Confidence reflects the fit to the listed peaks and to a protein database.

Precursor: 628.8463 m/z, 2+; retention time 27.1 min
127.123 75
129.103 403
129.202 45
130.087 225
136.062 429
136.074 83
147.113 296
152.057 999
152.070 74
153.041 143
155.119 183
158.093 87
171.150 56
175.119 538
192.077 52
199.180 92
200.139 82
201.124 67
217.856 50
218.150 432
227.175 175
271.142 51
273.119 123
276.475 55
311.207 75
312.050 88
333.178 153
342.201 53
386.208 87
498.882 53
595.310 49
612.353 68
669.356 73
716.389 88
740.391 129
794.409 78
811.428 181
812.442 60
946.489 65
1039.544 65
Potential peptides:
1. (+26.02)-KGVTEAGAAIDAK | fair
Observed mass: 1255.678 Da
Peak annotations: [(127.123, "a1"), (129.103, "y1-H2O"), (130.087, "y1-NH3"), (147.113, "y1"), (155.119, "b1"), (200.139, "y2-H2O"), (201.124, "y2-NH3"), (218.150, "y2"), (271.142, "internal AGAA"), (311.207, "b3"), (333.178, "y3"), (595.310, "b6-NH3"), (669.356, "b7"), (716.389, "y8"), (740.391, "b8"), (794.409, "b9-NH3"), (811.428, "b9"), (946.489, "y10"), (1039.544, "b11")]

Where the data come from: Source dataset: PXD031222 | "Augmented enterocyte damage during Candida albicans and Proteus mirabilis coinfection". Species listed for the study: Candida albicans and Proteus mirabilis HI4320. Conditions of this sample: strain: HI4320; medium: KBM cell culture medium; treatment: none (unconditioned medium); time: 5 h. The peptides come from proteins digested with trypsin. Spectra from Q Exactive HF.